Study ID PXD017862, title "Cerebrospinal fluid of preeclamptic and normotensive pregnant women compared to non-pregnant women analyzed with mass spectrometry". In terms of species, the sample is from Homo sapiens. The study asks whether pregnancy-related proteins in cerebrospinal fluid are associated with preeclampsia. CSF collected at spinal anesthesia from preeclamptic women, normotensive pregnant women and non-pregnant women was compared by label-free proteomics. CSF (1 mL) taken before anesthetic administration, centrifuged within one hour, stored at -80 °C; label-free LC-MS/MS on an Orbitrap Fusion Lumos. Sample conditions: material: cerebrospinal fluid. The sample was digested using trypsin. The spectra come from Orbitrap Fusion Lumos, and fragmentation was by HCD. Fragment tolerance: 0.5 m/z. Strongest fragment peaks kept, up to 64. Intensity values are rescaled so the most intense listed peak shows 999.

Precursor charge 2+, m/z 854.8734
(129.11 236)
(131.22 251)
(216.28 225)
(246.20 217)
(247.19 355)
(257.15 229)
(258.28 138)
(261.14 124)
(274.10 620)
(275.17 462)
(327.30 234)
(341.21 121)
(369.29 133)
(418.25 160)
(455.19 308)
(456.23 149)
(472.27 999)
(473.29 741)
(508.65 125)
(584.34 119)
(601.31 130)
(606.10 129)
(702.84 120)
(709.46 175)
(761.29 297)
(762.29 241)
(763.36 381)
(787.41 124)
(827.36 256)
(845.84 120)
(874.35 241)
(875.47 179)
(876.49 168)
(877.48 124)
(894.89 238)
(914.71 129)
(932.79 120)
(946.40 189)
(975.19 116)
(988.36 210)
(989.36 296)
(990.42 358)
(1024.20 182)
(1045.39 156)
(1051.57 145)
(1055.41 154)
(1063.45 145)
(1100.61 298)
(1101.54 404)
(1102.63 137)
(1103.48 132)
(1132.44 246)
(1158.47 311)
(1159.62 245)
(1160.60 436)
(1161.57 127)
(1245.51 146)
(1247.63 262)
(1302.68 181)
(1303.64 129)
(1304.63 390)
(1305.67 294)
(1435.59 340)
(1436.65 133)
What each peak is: [(473.29, "y4"), (274.10, "b2"), (1160.60, "y10"), (1304.63, "y12"), (990.42, "y8"), (1435.59, "y13"), (455.19, "y4-H2O"), (1305.67, "y12 isotope"), (1247.63, "y11"), (762.29, "y6"), (129.11, "y1-H2O"), (246.20, "a2"), (1436.65, "y13 isotope"), (1103.48, "y9"), (1161.57, "y10 isotope"), (261.14, "y2"), (845.84, "p-H2O++"), (584.34, "y5-H2O")]
Putative peptide: LC(+57.02)MGSGLN(+0.98)LC(+57.02)EPN(+0.98)NK, 85% / LC(+57.02)MGSGLN(+0.98)LC(+57.02)EPNN(+0.98)K, 10%
Mods: carbamidomethylation on C2, deamidation on N8, carbamidomethylation on C10 and deamidation on N13
Theoretical neutral mass: 1707.7266 Da
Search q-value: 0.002
From protein: Serotransferrin (TF, P02787)
Protein positions: 516-530
Taxon: Homo sapiens
Precursor neutral mass: 1707.732 Da
Order not fixed by the main ion series: L1-C2, N8-L9, C10-E11, P12-N13, N14-K15